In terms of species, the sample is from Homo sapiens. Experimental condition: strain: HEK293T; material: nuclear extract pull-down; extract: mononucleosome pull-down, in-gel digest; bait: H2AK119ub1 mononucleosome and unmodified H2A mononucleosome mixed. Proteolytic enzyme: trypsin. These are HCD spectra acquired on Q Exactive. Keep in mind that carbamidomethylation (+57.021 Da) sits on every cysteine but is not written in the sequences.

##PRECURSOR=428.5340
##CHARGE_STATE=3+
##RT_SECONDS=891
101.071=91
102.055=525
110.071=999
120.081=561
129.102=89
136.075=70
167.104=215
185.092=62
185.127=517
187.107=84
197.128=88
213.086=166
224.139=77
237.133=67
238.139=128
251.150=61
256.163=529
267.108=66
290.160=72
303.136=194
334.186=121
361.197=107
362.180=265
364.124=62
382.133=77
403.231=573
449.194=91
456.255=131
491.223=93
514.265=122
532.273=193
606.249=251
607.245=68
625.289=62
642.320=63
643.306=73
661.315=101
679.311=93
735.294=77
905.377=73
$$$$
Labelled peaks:
185.127  y1
256.163  y2
403.231  y3
532.273  y4
661.315  y5
905.377  y7
514.265  y4-H2O
643.306  y5-H2O
224.139  b2-H2O
361.197  b3-H2O
362.180  b3-NH3
491.223  b4-NH3
606.249  b5-NH3
303.136  b5-H2O++
735.294  b6-NH3
101.071  a1
251.150  int LH
267.108  int HE
364.124  int HED-H2O
382.133  int HED
102.055  E immonium
110.071  H immonium
120.081  F immonium
Sequence: QLHEDEEFAR[Label:13C(6)15N(4)] (almost certain)
Mods: a heavy SILAC label on R10
Elemental formula: C48[13C]6H80N12[15N]4O20
Theoretical neutral mass: 1282.5817 Da
Precursor mass error: -1.2 ppm
Explained intensity: 77%
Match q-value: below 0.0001
Observed mass: 1282.580 Da
Order taken from the database: Q1-H3, E4-D5